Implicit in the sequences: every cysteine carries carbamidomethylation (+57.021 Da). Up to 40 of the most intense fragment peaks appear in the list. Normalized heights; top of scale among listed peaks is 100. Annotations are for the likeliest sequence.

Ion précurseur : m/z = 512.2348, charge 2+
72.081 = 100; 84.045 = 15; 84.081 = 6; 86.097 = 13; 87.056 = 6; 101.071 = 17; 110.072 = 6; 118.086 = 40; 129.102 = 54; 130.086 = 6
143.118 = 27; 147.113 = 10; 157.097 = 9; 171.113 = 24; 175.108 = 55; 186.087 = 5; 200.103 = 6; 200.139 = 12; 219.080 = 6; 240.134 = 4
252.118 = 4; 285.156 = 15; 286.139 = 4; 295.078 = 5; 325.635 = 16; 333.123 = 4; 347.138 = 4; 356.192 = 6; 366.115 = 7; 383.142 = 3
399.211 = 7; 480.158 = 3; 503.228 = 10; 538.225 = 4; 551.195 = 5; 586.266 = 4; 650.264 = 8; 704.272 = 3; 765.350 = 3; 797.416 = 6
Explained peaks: [(118.09, "y1 +V"), (175.11, "y2 +G"), (171.11, "b2 +VA"), (285.16, "b3 +N"), (356.19, "b4 +A"), (503.23, "b5 +M[+15.9949]"), (650.26, "b6 +M[+15.9949]"), (157.10, "y2-H2O"), (286.14, "y3-NH3"), (586.27, "b6-CH4SO"), (704.27, "b7-NH3"), (143.12, "a2"), (186.09, "int. AN"), (200.10, "int. AQ"), (219.08, "int. AM[+15.9949]"), (295.08, "int. M[+15.9949]M[+15.9949]"), (333.12, "int. NAM[+15.9949]"), (347.14, "int. M[+15.9949]AQ"), (366.12, "int. AM[+15.9949]M[+15.9949]"), (480.16, "int. NAM[+15.9949]M[+15.9949]"), (72.08, "immonium V"), (84.05, "immonium Q-NH3"), (87.06, "immonium N"), (101.07, "immonium Q")]
Peptide call: VANAM[+15.9949]M[+15.9949]AQGV (99%)
Mods: oxidation on M5 and oxidation on M6
Theoretical neutral mass: 1022.4525 Da
Error: +2.5 ppm
Matched intensity: 71%
From protein: Glutamate dehydrogenase (Cthe_0374, A3DCD3)
Protein positions: 435-444
Taxon: Acetivibrio thermocellus

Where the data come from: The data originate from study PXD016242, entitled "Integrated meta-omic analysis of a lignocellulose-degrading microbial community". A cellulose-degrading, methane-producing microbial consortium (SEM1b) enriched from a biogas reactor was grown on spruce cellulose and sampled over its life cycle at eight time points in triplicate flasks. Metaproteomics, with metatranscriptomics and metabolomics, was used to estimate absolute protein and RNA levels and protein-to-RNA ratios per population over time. Experimental condition: organism: SEM1b microbial consortium (Ruminiclostridium thermocellum, Coprothermobacter proteolyticus, Methanothermobacter thermautotrophicus and others); material: cells from culture; medium: spruce cellulose medium; time: 23 h. Proteolytic enzyme: trypsin. Spectra were acquired by HCD fragmentation; the instrument was Q Exactive.